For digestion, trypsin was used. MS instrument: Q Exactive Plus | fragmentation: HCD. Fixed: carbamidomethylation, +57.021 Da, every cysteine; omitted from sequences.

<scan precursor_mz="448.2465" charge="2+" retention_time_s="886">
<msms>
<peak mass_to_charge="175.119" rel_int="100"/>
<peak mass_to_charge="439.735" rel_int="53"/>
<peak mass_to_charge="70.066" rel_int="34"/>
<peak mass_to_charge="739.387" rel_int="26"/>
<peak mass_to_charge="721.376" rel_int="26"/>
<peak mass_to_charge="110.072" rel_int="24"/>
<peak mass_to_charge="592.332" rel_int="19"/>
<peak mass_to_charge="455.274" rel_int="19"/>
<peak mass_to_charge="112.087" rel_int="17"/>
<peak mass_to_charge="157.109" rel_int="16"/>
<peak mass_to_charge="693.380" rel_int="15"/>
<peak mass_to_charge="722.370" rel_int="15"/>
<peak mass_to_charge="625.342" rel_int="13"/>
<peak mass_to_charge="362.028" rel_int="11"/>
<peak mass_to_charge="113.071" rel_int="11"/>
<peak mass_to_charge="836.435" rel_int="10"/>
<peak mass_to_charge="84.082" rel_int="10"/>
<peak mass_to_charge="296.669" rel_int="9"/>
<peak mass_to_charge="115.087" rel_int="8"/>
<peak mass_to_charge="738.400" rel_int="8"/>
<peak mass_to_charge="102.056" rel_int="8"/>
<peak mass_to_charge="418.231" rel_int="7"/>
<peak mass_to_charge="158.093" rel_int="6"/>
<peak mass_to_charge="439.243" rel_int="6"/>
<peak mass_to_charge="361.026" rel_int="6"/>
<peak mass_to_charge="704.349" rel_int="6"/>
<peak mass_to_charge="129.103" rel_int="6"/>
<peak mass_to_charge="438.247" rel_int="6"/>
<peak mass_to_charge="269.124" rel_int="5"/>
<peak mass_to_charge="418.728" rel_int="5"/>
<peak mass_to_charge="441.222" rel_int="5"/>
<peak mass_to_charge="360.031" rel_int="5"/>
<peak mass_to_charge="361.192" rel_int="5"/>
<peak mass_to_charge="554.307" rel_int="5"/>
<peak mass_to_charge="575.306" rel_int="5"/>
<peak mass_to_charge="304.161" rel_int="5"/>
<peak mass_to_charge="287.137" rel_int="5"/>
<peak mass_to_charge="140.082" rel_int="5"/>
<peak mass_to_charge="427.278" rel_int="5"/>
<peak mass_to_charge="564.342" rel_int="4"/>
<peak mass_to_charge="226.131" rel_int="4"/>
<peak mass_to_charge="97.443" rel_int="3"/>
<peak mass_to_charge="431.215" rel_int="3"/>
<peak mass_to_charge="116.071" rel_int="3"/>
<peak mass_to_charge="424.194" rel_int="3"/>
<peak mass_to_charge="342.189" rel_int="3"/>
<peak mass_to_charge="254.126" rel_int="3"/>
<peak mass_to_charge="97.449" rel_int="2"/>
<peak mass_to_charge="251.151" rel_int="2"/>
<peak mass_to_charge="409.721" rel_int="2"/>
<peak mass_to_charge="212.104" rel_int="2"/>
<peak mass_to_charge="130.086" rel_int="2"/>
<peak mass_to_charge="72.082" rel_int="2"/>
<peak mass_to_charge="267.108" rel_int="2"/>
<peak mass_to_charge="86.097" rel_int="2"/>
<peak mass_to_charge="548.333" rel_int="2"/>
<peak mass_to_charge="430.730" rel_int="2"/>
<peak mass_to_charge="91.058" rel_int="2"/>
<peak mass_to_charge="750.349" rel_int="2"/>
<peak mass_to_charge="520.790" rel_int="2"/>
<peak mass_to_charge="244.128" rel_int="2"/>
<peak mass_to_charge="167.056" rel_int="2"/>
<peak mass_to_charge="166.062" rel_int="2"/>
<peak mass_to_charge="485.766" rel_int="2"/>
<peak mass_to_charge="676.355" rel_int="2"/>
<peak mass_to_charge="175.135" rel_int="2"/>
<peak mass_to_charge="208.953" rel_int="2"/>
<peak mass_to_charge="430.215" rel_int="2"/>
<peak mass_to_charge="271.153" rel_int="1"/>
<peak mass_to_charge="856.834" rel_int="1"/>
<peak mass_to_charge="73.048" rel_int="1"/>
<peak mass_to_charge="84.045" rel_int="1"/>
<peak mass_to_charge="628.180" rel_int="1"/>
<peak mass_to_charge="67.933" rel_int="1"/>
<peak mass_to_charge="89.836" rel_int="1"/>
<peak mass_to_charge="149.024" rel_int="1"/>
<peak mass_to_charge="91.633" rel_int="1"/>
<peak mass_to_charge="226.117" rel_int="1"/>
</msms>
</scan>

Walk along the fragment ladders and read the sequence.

Precursor record: m/z 448.2465 | charge 2+ | neutral mass 894.478 Da.

y ladder from the C-terminus, baseline water + proton = 19.018:
y1 175.119: +156.101 = R
y2 304.161: +129.042 = E
y3 441.222: +137.061 = H
y4 554.307: +113.085 = L/I
y5 625.342: +71.035 = A
y6 739.387: +114.045 = N
Delta mass, final y ion to intact peptide (MH+): 156.10 = R

The b series goes from the N-terminus, and its starting value is a proton (1.007):
b2 271.153: +270.146 = a mass that would fit N + R
b3 342.189: +71.036 = A
b4 455.274: +113.085 = L/I
b5 592.332: +137.058 = H
b6 721.376: +129.044 = E
From the final b ion to the whole peptide (MH+ minus water): 156.10 = R

Peptide matched to the spectrum: RNALHER, computed mass 894.478 Da. The ladders do not distinguish L from I.

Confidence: very strong
Fragment ions:
175.119 y1+
439.735 precursor-NH3++
739.387 y6+
721.376 b6+
110.072 imm(H)
592.332 b5+
455.274 b4+
112.087 imm(R-NH3)
157.109 y1-H2O+
693.380 a6+
625.342 y5+
296.669 b5++
102.056 imm(E)
158.093 y1-NH3+
439.243 precursor-H2O++
704.349 b6-NH3+
438.247 b4-NH3+
441.222 y3+
361.192 b6++
554.307 y4+
575.306 b5-NH3+
304.161 y2+
287.137 y2-NH3+
427.278 a4+
564.342 a5+
424.194 y3-NH3+
342.189 b3+
254.126 b2-NH3+
251.151 internal LH
267.108 internal HE
86.097 imm(L/I)
271.153 b2+
84.045 imm(E-H2O)